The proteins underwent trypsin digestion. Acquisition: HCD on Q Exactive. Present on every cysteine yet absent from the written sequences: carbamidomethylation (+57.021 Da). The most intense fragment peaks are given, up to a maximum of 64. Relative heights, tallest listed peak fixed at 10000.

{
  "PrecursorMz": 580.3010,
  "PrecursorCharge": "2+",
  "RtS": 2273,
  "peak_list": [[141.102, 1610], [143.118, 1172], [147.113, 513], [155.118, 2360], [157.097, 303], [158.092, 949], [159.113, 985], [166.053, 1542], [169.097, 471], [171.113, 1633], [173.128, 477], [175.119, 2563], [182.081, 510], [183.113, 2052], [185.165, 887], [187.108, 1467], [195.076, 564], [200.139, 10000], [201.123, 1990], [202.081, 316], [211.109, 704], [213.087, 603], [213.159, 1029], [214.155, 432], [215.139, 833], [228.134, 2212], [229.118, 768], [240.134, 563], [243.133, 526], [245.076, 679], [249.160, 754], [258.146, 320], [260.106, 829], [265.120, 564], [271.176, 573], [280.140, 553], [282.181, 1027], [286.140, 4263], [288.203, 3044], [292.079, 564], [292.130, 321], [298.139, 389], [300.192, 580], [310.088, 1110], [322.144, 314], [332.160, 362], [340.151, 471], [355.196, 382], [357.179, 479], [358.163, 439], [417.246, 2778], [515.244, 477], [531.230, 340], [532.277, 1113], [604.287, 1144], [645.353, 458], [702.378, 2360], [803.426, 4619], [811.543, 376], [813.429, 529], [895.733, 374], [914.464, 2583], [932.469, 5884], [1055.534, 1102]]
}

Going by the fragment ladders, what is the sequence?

Precursor m/z = 580.3010, charge = 2+, neutral mass = 1158.587 Da.

y series, reading in from the C-terminus, initial value water plus a proton (19.018):
y1 175.119: +156.101 = R
y2 288.203: +113.084 = L/I
y3 417.246: +129.043 = E
y4 532.277: +115.031 = D
y5 645.353: +113.076 = L/I
y6 702.378: +57.025 = G
y7 803.426: +101.048 = T
y8 932.469: +129.043 = E
What is left from the last y ion to MH+: 227.13 = perhaps A + R, or L/I + N, or Q + V (order unknown)

The b series is read from the N-terminus and starts from a proton (1.007):
b2 228.134: +227.127 = perhaps A + R, or L/I + N, or Q + V (order unknown)
b3 357.179: +129.045 = E
b5 515.244: +158.065 = perhaps A + S, or G + T (order unknown)

Partial sequence: <gap 227.127>ETGLDELR. Read L as L or I.

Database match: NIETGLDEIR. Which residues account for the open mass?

227.127 Da is NI, whose residues add up to 227.127.
Peptide mass: 1158.588 Da (calculated).

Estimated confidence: 0.99
Fragment matches: 143.118 internal GL-CO | 158.092 y1-NH3+ | 171.113 internal GL | 175.119 y1+ | 200.139 a2+ | 201.123 internal LD-CO | 211.109 b2-NH3+ | 215.139 internal IE-CO | 228.134 b2+ | 229.118 internal LD | 243.133 internal IE | 245.076 internal DE | 271.176 y2-NH3+ | 286.140 internal GLD | 288.203 y2+ | 340.151 b3-NH3+ | 357.179 b3+ | 358.163 internal LDE | 417.246 y3+ | 515.244 b5+ | 532.277 y4+ | 645.353 y5+ | 702.378 y6+ | 803.426 y7+ | 914.464 y8-H2O+ | 932.469 y8+